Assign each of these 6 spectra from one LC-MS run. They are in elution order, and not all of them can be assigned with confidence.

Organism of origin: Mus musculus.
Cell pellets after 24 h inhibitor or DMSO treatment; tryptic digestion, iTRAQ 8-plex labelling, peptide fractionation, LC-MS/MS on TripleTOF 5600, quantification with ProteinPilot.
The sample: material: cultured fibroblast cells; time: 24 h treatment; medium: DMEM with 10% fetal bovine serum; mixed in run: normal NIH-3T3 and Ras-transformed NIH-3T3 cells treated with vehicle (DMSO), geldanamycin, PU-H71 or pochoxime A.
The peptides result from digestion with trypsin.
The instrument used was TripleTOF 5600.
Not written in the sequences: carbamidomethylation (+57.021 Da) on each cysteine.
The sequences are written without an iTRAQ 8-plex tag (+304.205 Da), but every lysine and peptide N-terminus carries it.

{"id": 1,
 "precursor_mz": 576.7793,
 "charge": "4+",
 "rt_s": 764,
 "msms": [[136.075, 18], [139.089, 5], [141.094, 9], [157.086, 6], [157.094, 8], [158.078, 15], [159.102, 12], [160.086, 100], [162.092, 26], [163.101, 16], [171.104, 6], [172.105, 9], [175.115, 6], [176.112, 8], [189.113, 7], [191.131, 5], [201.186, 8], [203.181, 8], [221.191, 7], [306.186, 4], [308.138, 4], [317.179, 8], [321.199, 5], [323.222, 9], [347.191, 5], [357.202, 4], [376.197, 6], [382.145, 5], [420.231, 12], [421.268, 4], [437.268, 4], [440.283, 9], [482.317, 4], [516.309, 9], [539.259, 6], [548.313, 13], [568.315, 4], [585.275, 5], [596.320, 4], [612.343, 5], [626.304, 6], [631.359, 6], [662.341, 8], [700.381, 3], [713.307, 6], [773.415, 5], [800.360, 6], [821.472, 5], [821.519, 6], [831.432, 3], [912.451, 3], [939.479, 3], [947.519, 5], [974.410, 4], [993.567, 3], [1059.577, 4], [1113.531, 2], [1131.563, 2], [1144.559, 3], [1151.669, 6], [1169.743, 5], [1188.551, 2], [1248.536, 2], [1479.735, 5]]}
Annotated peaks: -
Assignment: unassigned

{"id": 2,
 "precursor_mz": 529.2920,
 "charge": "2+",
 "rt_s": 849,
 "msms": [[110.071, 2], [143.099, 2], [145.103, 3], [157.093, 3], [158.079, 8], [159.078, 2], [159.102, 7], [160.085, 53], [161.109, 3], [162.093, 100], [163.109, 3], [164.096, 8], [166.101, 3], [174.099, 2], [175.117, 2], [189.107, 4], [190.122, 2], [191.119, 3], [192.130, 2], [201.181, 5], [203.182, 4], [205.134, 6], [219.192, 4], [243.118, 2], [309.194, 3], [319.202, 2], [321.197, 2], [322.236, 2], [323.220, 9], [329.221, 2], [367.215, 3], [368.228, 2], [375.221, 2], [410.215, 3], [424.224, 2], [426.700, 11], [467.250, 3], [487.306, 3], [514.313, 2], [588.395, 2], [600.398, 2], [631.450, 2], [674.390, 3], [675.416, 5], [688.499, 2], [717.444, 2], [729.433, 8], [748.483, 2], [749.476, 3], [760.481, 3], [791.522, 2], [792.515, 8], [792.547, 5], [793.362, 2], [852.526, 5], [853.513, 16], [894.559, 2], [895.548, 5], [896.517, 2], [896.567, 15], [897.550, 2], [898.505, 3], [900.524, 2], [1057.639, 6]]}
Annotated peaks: -
Assignment: not identified

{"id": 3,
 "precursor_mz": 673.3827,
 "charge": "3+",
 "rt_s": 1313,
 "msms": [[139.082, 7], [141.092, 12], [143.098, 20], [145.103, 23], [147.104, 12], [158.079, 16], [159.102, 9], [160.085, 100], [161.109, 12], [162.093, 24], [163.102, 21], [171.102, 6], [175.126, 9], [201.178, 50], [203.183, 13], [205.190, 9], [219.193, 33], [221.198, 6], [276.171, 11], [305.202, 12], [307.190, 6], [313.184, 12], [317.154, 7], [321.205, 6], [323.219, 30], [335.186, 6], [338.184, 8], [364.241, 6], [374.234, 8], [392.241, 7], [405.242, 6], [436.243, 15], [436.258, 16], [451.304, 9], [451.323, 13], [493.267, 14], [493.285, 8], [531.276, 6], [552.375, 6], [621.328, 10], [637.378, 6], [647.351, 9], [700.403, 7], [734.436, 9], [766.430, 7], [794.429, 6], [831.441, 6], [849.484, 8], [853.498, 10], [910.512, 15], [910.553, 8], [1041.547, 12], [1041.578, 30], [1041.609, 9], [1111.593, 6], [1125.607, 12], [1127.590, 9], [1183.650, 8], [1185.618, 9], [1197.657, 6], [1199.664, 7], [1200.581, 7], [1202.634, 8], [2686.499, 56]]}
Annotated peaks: -
Assignment: no peptide assigned

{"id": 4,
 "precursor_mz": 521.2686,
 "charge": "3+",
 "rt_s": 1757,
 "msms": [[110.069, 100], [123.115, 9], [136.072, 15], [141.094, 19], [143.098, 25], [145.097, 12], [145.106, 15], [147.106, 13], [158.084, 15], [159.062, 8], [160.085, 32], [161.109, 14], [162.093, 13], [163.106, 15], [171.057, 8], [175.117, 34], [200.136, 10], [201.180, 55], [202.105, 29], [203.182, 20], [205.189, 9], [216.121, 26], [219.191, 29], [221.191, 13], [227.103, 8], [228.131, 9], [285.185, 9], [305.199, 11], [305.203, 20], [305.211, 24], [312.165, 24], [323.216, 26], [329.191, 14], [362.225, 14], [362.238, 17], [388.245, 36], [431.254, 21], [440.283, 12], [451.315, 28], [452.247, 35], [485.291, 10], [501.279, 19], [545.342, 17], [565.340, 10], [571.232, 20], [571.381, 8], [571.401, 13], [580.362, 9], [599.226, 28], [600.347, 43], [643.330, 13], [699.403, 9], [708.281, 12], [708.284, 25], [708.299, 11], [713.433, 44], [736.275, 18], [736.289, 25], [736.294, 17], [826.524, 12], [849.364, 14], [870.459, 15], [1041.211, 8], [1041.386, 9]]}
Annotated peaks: -
Assignment: no confident match

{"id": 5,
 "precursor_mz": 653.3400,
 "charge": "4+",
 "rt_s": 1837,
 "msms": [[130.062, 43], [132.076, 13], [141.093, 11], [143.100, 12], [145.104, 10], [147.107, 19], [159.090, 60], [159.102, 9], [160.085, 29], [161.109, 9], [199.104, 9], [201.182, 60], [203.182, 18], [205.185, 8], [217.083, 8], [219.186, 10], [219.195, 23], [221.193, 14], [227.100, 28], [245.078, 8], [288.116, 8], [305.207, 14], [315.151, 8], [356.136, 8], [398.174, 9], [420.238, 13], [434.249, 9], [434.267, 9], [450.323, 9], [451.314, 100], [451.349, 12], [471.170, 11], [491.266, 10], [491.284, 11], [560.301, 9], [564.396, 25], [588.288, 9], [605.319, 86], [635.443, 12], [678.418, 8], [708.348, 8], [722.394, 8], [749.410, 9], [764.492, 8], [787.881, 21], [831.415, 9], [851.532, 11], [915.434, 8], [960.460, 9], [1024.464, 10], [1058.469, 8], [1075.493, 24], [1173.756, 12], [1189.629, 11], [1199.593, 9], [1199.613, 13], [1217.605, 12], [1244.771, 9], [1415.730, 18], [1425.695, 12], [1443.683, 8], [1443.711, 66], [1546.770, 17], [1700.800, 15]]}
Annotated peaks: -
Assignment: unidentified

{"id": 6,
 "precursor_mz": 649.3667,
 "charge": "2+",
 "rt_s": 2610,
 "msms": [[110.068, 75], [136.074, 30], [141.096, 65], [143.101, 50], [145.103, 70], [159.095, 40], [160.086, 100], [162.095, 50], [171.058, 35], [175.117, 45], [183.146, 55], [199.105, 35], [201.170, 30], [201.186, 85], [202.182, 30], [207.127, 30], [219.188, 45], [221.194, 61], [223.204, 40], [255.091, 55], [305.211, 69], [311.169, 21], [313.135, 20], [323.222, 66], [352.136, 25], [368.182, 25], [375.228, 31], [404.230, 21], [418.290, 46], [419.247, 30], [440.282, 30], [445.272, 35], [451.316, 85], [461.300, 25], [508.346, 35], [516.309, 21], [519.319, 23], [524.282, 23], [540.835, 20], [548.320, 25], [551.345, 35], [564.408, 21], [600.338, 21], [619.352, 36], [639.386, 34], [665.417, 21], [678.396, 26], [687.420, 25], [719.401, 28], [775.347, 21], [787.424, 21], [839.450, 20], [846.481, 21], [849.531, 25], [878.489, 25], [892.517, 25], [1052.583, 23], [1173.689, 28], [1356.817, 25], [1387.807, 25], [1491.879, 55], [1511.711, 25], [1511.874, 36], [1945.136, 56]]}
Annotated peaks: -
Assignment: unknown